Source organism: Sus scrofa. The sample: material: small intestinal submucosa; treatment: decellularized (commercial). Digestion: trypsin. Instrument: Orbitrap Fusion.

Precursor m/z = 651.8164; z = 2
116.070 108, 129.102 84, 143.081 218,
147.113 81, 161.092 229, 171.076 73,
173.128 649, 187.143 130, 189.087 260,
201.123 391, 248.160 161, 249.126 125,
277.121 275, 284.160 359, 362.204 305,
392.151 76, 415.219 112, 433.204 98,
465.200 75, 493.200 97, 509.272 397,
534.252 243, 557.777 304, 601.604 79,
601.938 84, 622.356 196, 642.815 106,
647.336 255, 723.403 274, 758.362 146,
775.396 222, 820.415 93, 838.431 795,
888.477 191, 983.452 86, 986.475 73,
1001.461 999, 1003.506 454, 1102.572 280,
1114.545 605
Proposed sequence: STLM[Dioxidation]DTLFNTK (0.90)
PTMs: dioxidation on M4
Precursor mass error: +0.7 ppm
Explained intensity: 62%
Cleavages seen: 9 of 10
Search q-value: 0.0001
Order taken from the database: S1-T2
Annotation: 1001.461: y8, 838.431: y7, 1114.545: y9, 509.272: y4, 284.160: b3-H2O, 362.204: y3, 557.777: y9(2+), 277.121: int LM[Dioxidation], 723.403: y6, 189.087: b2, 161.092: a2, 622.356: y5, 248.160: y2, 249.126: int LM[Dioxidation]-CO, 642.815: p-H2O(2+), 493.200: int TLM[Dioxidation]D, 820.415: y7-H2O, 983.452: y8-H2O, 129.102: y1-H2O, 147.113: y1, 392.151: int LM[Dioxidation]D, 465.200: b4, 171.076: b2-H2O